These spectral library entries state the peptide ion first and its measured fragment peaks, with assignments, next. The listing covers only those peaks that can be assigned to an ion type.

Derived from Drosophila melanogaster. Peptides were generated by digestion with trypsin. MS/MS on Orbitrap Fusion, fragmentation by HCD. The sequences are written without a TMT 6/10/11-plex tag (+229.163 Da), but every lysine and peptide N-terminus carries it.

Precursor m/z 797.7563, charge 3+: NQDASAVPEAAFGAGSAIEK
<peak mz="915.474" i="100"/> [b7];<peak mz="816.405" i="79"/> [b6];<peak mz="298.140" i="44"/> [internal PEA];<peak mz="505.318" i="40"/> [y2];<peak mz="618.402" i="31"/> [y3];<peak mz="227.103" i="31"/> [internal PE]
<peak mz="376.276" i="31"/> [y1];<peak mz="745.368" i="26"/> [b5];<peak mz="833.493" i="25"/> [y6];<peak mz="587.299" i="20"/> [b3];<peak mz="230.170" i="20"/> [tag ion];<peak mz="961.552" i="19"/> [y8]
<peak mz="689.440" i="17"/> [y4];<peak mz="369.177" i="16"/> [internal PEAA];<peak mz="776.472" i="12"/> [y5];<peak mz="727.358" i="12"/> [b5-H2O];<peak mz="788.410" i="12"/> [a6];<peak mz="658.336" i="11"/> [b4]
<peak mz="887.479" i="10"/> [a7];<peak mz="199.108" i="10"/> [internal PE-CO];<peak mz="904.531" i="8"/> [y7];<peak mz="120.081" i="8"/> [Imm-F];<peak mz="1108.620" i="6"/> [y9];<peak mz="472.272" i="4"/> [b2]
<peak mz="1141.569" i="4"/> [b9];<peak mz="487.308" i="4"/> [y2-H2O];<peak mz="344.213" i="4"/> [b1];<peak mz="276.134" i="3"/> [internal AFG];<peak mz="205.097" i="3"/> [internal FG];<peak mz="717.373" i="3"/> [a5]
<peak mz="1284.646" i="3"/> [b11 isotope];<peak mz="1283.643" i="3"/> [b11];<peak mz="1212.606" i="3"/> [b10];<peak mz="573.267" i="3"/> [internal PEAAFG];<peak mz="815.483" i="2"/> [y6-H2O];<peak mz="943.541" i="2"/> [y8-H2O]
<peak mz="1179.657" i="2"/> [y10];<peak mz="897.464" i="2"/> [b7-H2O];<peak mz="516.244" i="2"/> [internal PEAAF]
Assignment confidence: secure

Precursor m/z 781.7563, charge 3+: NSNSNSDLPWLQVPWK
<peak mz="659.407" i="100"/> [y3];<peak mz="948.421" i="85"/> [b7];<peak mz="1061.505" i="48"/> [b8];<peak mz="376.275" i="46"/> [y1];<peak mz="284.139" i="30"/> [internal PW];<peak mz="256.144" i="24"/> [internal PW-CO]
<peak mz="230.170" i="22"/> [tag ion];<peak mz="562.354" i="21"/> [y2];<peak mz="397.223" i="10"/> [internal LPW];<peak mz="758.475" i="10"/> [y4];<peak mz="525.281" i="8"/> [internal PWLQ];<peak mz="545.287" i="8"/> [b3]
<peak mz="330.207" i="8"/> [y3(2+)];<peak mz="931.395" i="7"/> [b7-NH3];<peak mz="746.362" i="7"/> [b5];<peak mz="1033.509" i="6"/> [a8];<peak mz="632.319" i="6"/> [b4];<peak mz="344.212" i="5"/> [b1]
<peak mz="242.149" i="5"/> [internal LQ];<peak mz="886.535" i="4"/> [y5];<peak mz="1044.483" i="4"/> [b8-NH3];<peak mz="159.092" i="4"/> [Imm-W];<peak mz="1344.636" i="4"/> [b10];<peak mz="930.412" i="4"/> [b7-H2O]
<peak mz="833.394" i="3"/> [b6];<peak mz="431.243" i="3"/> [b2];<peak mz="1317.644" i="2"/> [a10 isotope];<peak mz="869.505" i="2"/> [y5-NH3];<peak mz="1316.641" i="2"/> [a10];<peak mz="1000.621" i="2"/> [y6 isotope]
<peak mz="604.323" i="2"/> [a4];<peak mz="1043.494" i="2"/> [b8-H2O];<peak mz="999.619" i="2"/> [y6];<peak mz="624.349" i="2"/> [internal PWLQV]
Assignment confidence: secure